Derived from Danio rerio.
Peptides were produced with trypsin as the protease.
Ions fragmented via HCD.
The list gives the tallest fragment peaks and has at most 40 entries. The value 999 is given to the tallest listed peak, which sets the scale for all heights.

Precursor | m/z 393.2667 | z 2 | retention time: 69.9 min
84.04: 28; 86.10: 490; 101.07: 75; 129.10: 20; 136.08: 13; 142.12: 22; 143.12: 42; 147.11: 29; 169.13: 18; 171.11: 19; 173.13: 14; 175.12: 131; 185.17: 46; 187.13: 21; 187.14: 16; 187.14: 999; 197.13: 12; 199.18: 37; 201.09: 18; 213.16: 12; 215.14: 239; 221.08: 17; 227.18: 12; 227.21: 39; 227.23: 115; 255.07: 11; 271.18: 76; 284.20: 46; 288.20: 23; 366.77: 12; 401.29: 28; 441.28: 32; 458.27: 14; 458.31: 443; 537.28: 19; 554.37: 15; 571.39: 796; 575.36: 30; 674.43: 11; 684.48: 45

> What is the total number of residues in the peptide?
The peptide is 7 residues long.

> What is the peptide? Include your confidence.
1. TLIGILR - 99%

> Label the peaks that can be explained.
| m/z | ion |
|---|---|
| 86.10 | Imm-L/I |
| 143.12 | internal IG-CO |
| 171.11 | internal IG |
| 175.12 | y1 |
| 187.14 | a2 |
| 197.13 | b2-H2O |
| 199.18 | internal LI-CO |
| 215.14 | b2 |
| 227.18 | internal LI |
| 271.18 | y2-NH3 |
| 284.20 | internal LIG |
| 288.20 | y2 |
| 401.29 | y3 |
| 441.28 | y4-NH3 |
| 458.31 | y4 |
| 554.37 | y5-NH3 |
| 571.39 | y5 |
| 684.48 | y6 |

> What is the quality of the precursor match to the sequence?
Theoretical m/z = 393.2658, thus error = +2.3 ppm.

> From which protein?
U6 snRNA-associated Sm-like protein LSm1 (lsm1, Q6DBW5), residues 27 to 33.

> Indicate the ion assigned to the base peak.
Assignment for m/z 187.14: a2, i.e. the first 2 residues (TL), charge 1+, minus CO.